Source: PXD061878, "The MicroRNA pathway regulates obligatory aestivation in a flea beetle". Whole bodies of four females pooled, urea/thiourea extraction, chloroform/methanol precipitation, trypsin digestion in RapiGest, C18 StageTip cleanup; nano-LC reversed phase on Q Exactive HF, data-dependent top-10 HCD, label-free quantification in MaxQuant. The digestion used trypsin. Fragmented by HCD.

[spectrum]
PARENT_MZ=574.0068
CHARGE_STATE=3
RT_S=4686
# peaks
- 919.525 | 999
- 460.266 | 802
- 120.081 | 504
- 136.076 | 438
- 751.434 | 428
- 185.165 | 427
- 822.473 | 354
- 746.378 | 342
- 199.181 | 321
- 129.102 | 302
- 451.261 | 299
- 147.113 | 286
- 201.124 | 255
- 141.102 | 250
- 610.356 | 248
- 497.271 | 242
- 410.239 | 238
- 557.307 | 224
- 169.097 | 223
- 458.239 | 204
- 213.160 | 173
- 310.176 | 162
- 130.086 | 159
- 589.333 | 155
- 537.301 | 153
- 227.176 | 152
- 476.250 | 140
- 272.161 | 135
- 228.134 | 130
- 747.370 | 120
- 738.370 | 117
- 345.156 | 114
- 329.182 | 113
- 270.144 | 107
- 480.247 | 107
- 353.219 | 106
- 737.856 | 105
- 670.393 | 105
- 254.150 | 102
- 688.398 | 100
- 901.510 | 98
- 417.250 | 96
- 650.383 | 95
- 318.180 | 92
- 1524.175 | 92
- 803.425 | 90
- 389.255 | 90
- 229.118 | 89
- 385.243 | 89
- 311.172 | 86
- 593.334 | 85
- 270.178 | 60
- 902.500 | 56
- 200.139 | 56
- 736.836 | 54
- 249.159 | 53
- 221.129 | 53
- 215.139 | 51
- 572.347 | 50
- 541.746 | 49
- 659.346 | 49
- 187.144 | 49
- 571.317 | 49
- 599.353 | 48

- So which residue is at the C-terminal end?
  K (lysine).

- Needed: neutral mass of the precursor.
  Evaluating 3 × (m/z − 1.00728) gives 1718.999 Da.

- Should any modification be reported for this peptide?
  Modifications to report: none.

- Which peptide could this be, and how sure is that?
  LVGFISAIPATLNIYK
ID confidence: 0.99
Close rivals: nothing close

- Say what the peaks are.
  919.53 (y8); 460.27 (y8^2); 120.08 (F immonium); 136.08 (Y immonium); 751.43 (y6); 185.17 (a2); 822.47 (y7); 129.10 (y1-18); 451.26 (y8-18^2); 147.11 (y1); 201.12 (int(IS)); 141.10 (int(PA-28)); 610.36 (int(PATLNI)); 497.27 (int(PATLN)); 169.10 (int(PA)); 213.16 (b2); 310.18 (y2); 130.09 (y1-17); 537.30 (y4); 272.16 (int(ISA)); 228.13 (int(LN)); 329.18 (int(TLN)); 270.14 (int(PAT)); 353.22 (int(AIPA)); 670.39 (b7-18); 254.15 (int(ISA-18)); 688.40 (b7); 901.51 (y8-18); 417.25 (b4); 650.38 (y5); 318.18 (int(GFI)); 389.26 (a4); 385.24 (int(ISAI)); 311.17 (int(TLN-18)); 270.18 (b3); 902.50 (y8-17); 200.14 (int(LN-28)); 215.14 (int(TL)); 187.14 (int(TL-28)); 599.35 (b6-18)

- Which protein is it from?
  Glycylpeptide N-tetradecanoyltransferase (PSYICH_LOCUS3245, A0A9P0CL48), residues 208 to 223.

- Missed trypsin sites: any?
  No missed cleavages.

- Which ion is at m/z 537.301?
  At m/z 537.301 the ion is y4, which denotes the last 4 residues (NIYK), charge 1+.

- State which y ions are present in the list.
  y1, y2, y4, y5, y6, y7 and y8.